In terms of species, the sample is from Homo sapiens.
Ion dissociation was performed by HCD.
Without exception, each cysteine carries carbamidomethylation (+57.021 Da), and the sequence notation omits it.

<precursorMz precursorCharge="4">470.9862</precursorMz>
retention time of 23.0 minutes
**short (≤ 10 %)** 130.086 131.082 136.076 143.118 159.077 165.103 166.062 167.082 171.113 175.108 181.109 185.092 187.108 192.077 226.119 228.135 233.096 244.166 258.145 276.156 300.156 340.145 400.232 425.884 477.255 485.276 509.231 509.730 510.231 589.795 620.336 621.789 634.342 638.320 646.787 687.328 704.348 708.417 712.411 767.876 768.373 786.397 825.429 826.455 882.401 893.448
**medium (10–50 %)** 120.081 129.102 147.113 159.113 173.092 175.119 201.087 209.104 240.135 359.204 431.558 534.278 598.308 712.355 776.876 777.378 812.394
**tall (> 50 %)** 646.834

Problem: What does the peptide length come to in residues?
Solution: 16 residues.

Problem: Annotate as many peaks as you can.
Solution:
131.082	a2
136.076	immonium Y
143.118	int. VA-CO
159.077	b2
159.113	int. SV-CO
171.113	int. VA
173.092	int. AE-CO
175.119	y1
187.108	int. SV
201.087	int. AE
226.119	int. PQ
240.135	b3-H2O
258.145	b3
300.156	int. VAE
400.232	y3
431.558	y10+++
477.255	y7++
534.278	y8++
589.795	y9-NH3++
598.308	y9++
634.342	y5
638.320	y10-NH3++
646.834	y10++
712.355	y11++
767.876	y12-H2O++
768.373	y12-H2O++ isotope
776.876	y12++
777.378	y12++ isotope
812.394	y13++

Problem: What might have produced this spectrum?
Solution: ASVAEMPQNYRPHPQR
Est. probability: 99%
Other contenders: none

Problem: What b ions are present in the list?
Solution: b2 and b3.

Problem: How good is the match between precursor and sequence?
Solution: Calculated m/z: 470.9851; error: +2.4 ppm.

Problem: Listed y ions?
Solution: y1, y3, y5, y7, y8, y9, y10, y11, y12 and y13.